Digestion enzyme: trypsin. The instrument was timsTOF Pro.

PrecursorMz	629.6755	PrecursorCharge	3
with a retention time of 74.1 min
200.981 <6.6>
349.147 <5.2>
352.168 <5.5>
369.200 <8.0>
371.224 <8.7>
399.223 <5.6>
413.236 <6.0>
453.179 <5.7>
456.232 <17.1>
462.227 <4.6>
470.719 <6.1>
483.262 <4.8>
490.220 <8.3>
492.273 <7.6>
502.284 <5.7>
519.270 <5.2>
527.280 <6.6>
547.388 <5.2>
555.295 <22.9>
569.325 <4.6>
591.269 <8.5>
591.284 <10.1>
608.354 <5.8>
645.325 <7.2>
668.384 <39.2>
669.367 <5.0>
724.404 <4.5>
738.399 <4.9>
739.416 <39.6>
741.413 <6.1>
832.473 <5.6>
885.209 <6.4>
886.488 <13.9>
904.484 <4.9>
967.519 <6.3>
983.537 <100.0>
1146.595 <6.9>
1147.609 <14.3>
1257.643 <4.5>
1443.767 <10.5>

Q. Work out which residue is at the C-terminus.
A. R, arginine.

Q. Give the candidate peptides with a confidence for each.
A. TIVEGIQYPFAIVSHGR, probability 99%

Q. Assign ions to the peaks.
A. 352.168 -> y_3-NH3; 369.200 -> y_3; 399.223 -> int. IVEG; 456.232 -> y_4; 483.262 -> y_9-H2O(2+); 492.273 -> y_9(2+); 555.295 -> y_5; 668.384 -> y_6; 739.416 -> y_7; 741.413 -> b_7; 886.488 -> y_8; 904.484 -> b_8; 983.537 -> y_9; 1146.595 -> y_10; 1257.643 -> y_11-NH3

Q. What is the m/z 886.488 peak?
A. Ion: y_8. m/z: 886.488. Corresponds to the last 8 residues (FAIVSHGR), charge 1+.

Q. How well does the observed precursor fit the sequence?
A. m/z calculated: 629.6756. Resulting error: -0.2 ppm.

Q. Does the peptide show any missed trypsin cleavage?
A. None were missed.